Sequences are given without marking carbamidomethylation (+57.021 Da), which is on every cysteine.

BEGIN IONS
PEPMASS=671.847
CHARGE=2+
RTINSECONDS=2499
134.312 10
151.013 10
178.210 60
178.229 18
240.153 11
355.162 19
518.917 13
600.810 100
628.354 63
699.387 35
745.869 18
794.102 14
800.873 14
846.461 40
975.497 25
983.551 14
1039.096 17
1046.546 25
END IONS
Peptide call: AAPGAEFAPNK(+114.04)R (99%)
Mods: a diglycine remnant of ubiquitin on K11
Calculated mass: 1341.6789 Da
Bonds covered: 6 of 11
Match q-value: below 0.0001
Peaks accounted for:
355.162	internal PGAE
600.810	y10²⁺
628.354	y4
699.387	y5
846.461	y6
975.497	y7
1046.546	y8

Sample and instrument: Sample from Homo sapiens. The sample: strain: HEK293T; material: cells; genotype: mysterin RING finger and RZ finger mutant (H4014N/H4509A) overexpression; extract: K-ε-GG ubiquitin remnant peptide enrichment. Protease: trypsin. These are HCD spectra acquired on Orbitrap Fusion Lumos.